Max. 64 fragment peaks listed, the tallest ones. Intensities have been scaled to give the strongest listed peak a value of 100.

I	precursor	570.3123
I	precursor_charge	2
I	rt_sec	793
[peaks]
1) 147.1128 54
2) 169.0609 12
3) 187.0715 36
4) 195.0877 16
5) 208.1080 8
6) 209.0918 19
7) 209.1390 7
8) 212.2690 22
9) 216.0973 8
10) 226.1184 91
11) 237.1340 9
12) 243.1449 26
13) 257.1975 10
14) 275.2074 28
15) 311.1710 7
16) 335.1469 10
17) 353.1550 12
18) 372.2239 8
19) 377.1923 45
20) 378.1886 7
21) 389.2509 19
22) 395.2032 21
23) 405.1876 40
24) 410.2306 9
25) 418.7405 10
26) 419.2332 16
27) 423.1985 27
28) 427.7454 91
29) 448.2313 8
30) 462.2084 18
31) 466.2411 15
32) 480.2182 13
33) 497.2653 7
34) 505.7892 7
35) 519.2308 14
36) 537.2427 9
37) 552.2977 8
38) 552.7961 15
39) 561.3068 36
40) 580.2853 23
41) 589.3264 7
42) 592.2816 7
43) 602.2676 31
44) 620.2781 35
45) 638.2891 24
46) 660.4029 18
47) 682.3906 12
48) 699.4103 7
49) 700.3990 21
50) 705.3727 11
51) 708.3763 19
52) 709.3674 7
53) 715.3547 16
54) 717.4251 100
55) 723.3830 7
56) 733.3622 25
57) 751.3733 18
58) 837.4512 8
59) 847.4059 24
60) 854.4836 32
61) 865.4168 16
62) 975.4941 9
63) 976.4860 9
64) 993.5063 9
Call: EGVHGGTLNKK (confidence 0.99)
Mods: none | Theoretical neutral mass: 1138.6095 Da | Precursor mass error: +0.5 ppm | Intensity explained: 69% | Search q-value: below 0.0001 | Stretches of unproven order: none
Ions assigned:
147.11	y1
169.06	b2-H2O
187.07	b2
195.09	int(HG)
209.14	int(VH-CO)
216.10	int(GGT)
237.13	int(VH)
243.14	int(NK)
257.20	y2-H2O
275.21	y2
353.16	int(HGGT)
372.22	y3-NH3
389.25	y3
395.20	a4
405.19	b4-H2O
418.74	y8-H2O²⁺
419.23	y8-NH3²⁺
423.20	b4
427.75	y8²⁺
462.21	b5-H2O
480.22	b5
505.79	y10²⁺
519.23	b6-H2O
537.24	b6
561.31	precursor-H2O²⁺
620.28	b7-H2O
638.29	b7
660.40	y6
699.41	y7-H2O
700.40	y7-NH3
717.43	y7
723.38	a8
733.36	b8-H2O
751.37	b8
837.45	y8-NH3
847.41	b9-H2O
854.48	y8
865.42	b9
975.49	b10-H2O
976.49	b10-NH3
993.51	b10

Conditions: Source organism: Homo sapiens. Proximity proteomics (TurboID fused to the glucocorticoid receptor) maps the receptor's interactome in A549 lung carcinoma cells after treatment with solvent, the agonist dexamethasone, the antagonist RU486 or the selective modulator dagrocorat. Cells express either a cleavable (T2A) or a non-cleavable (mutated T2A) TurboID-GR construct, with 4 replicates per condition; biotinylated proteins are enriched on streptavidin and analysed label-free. Recorded for this sample: strain: A549; material: cells; extract: streptavidin pull-down of biotinylated proteins. Proteolytic enzyme: trypsin. Spectra from Q Exactive HF, fragmentation method HCD.